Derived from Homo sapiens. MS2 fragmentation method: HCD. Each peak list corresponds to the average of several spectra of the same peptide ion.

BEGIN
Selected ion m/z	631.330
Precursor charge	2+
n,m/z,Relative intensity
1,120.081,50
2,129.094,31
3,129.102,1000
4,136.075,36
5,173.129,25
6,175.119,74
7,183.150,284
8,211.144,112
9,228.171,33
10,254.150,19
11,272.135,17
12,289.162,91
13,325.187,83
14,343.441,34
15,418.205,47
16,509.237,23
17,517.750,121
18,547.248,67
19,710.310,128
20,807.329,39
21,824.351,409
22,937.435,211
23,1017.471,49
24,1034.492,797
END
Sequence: VKPLNYEENR [confident, 99%]
Elemental formula: C55H88N16O18
Calculated mass: 1260.6463 Da
Species: Homo sapiens
Residues the ladder does not order: V1-K2
Annotation: Y immonium (136.075), y1 (175.119), b2-NH3 (211.144), b2 (228.171), y2-NH3 (272.135), y2 (289.162), int. PLN (325.187), y3 (418.205), y8-NH3++ (509.237), y8++ (517.750), y4 (547.248), y5 (710.310), y6-NH3 (807.329), y6 (824.351), y7 (937.435), y8-NH3 (1017.471), y8 (1034.492)